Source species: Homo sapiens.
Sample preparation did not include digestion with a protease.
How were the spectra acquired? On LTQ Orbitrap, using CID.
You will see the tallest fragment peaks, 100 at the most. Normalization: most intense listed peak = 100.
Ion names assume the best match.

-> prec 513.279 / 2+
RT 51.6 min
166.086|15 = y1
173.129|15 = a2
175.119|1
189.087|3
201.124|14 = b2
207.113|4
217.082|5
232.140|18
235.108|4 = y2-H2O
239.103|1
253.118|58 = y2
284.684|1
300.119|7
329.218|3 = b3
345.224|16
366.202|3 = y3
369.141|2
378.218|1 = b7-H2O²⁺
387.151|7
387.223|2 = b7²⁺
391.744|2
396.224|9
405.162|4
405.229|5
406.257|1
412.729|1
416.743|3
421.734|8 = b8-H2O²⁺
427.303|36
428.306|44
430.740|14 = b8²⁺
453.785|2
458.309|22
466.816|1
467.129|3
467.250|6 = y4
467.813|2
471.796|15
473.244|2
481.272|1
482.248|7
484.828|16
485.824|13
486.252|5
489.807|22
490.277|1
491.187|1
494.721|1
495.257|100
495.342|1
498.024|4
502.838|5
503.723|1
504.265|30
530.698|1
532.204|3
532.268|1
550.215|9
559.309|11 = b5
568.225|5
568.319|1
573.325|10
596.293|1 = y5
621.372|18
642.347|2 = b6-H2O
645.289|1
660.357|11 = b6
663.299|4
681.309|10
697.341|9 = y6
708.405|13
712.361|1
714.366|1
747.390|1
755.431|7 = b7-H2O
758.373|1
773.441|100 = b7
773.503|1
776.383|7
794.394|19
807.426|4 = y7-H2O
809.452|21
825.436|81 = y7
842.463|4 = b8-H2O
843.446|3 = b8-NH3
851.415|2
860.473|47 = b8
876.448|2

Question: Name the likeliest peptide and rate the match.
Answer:
1. TVKTETISF - almost certain

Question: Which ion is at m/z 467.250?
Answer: The peak at m/z 467.250 is the ion y4, which here means the last 4 residues (TISF), charge 1+.

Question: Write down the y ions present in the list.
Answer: y1, y2, y3, y4, y5, y6 and y7.